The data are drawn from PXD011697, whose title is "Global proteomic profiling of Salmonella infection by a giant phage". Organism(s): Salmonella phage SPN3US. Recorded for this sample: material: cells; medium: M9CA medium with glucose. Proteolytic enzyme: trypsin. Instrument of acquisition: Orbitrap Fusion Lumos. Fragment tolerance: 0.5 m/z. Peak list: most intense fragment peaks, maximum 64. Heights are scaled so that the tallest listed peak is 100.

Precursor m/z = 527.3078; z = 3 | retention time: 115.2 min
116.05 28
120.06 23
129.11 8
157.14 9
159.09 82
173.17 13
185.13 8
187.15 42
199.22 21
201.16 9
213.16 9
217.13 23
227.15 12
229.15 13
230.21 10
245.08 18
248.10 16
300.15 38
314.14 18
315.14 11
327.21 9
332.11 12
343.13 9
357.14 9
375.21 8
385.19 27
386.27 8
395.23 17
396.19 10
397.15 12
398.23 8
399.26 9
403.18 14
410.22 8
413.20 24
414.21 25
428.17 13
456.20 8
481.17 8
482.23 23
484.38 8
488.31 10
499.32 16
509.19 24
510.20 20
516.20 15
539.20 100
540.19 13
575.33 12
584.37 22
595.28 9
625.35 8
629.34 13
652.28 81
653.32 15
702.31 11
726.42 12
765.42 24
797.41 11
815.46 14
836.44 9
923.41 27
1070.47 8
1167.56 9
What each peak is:
248.10,y2 +TK
482.23,y4 +SF
539.20,y5 +G
652.28,y6 +L
765.42,y7 +I
836.44,y8 +A
923.41,y9 +S
1070.47,y10 +F
1167.56,y11 +P
187.15,b2 +SV
300.15,b3 +L
413.20,b4 +L
815.46,b8
797.41,b8-H2O
399.26,b8-H2O++
159.09,a2
385.19,a4
629.34,a6
395.23,y3 or b4-H2O
584.37,y11++ or b12-H2O++
120.06,imm. F
540.19,y5 isotope
653.32,y6 isotope
Peptide call: SVLLPFSAILGSFTK
Match probability: 0.99
Elemental formula: C76H122N16O20 | Theoretical neutral mass: 1578.9021 Da | Explained intensity: 56% | Backbone bonds with an ion: 11 of 14 | Observed mass: 1578.902 Da | Order not shown by the fragments: S1-V2, S12-F13, T14-K15